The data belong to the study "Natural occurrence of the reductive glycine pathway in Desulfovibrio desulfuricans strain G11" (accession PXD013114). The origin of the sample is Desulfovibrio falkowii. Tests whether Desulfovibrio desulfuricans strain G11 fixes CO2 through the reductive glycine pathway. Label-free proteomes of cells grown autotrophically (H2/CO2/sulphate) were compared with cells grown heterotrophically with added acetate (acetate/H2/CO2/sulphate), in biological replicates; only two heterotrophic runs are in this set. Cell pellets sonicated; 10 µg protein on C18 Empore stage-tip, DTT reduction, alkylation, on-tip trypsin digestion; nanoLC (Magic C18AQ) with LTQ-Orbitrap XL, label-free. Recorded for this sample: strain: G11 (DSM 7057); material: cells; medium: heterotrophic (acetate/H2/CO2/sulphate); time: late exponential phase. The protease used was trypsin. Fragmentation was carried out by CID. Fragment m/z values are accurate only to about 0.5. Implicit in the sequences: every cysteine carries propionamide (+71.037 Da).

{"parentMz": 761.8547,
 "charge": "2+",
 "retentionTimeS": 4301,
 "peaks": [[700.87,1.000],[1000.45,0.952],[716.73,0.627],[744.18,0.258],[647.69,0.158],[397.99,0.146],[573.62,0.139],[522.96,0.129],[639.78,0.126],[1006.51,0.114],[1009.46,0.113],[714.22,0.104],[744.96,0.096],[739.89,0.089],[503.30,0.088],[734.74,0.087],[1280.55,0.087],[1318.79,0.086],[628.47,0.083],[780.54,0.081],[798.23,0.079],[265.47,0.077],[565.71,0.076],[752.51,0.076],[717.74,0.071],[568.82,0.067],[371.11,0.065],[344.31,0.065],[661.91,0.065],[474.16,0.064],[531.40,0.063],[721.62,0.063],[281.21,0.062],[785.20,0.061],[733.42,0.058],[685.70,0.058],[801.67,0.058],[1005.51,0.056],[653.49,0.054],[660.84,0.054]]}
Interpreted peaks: 1000.45 [y9], 647.69 [y11(2+)], 522.96 [b4], 1006.51 [b8], 371.11 [y3-18]
Best hit: LDYMPQEEGALEK
Confidence in the match: good, 90%
Modifications: none
Mass error: -4.8 ppm
Cleavages seen: 3 of 12
Source protein: Adenylosuccinate synthetase (purA, A0ABQ0EC90)
Taxon: Desulfovibrio falkowii
Observed mass: 1521.695 Da
Order not fixed by the main ion series: L1-D2, Y3-M4, P5-E8, G9-K13